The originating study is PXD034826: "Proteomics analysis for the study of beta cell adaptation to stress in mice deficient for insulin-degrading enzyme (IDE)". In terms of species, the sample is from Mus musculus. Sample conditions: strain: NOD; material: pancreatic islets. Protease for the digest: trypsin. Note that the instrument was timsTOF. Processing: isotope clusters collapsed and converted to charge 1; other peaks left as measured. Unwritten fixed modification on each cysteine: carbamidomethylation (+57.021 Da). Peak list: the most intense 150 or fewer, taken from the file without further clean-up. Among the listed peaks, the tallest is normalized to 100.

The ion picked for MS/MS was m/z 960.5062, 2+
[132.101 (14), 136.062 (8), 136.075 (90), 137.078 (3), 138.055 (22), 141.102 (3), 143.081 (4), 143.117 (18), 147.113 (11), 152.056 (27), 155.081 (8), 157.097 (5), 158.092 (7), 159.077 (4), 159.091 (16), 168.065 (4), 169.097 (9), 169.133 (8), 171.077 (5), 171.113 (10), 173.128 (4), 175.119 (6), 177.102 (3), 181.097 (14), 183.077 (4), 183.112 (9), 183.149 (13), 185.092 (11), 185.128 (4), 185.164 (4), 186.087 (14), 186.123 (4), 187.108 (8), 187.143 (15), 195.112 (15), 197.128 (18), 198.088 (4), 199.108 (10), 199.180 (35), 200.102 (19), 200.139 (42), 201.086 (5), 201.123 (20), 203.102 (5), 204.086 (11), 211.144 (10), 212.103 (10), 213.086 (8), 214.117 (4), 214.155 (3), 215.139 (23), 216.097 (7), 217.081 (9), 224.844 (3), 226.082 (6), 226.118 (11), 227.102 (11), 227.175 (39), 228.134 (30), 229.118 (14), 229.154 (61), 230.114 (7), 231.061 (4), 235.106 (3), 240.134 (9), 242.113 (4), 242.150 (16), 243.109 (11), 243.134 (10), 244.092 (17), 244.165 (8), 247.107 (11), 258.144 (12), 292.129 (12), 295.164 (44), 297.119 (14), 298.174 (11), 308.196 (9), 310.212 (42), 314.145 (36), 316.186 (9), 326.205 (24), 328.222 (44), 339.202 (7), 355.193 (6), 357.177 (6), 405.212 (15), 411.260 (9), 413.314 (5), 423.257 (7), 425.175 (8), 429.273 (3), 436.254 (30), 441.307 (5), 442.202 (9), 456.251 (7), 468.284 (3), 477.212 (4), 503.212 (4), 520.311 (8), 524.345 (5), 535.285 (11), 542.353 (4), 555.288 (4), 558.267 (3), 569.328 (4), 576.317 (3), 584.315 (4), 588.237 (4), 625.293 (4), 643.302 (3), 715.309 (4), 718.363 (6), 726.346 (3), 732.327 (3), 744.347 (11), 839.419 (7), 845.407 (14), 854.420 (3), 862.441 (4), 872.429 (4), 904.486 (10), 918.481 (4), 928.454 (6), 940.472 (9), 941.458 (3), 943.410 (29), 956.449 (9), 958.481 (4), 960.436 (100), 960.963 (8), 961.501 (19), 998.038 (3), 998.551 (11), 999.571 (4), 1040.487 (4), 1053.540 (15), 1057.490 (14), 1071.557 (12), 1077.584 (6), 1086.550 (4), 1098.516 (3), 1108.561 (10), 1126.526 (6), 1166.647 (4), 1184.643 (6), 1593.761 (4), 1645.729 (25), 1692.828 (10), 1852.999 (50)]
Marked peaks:
132.101,y1 +L
295.164,y2 +Y
227.175,b2 +II
328.222,b3 +T
441.307,b4 +I
542.353,b5 +T
1071.557,b10
1184.643,b11 +I
405.212,y3-H2O
310.212,b3-H2O
524.345,b5-H2O
1166.647,b11-H2O
199.180,a2
413.314,a4
298.174,internal TIT-H2O
314.145,internal QNA
316.186,internal TIT
357.177,internal DQI
429.273,internal ITIT
442.202,internal QNAQ
136.075,Imm-Y
137.078,Imm-Y M+1
Top hit: IITITGTQDQIQNAQYL, probability 0.90
Bond coverage: 8 of 16; Protein match: Heterogeneous nuclear ribonucleoprotein K (Hnrnpk, P61979); Position in protein: 434-450; Measured neutral mass: 1918.998 Da; Specificity: one end was not made by the enzyme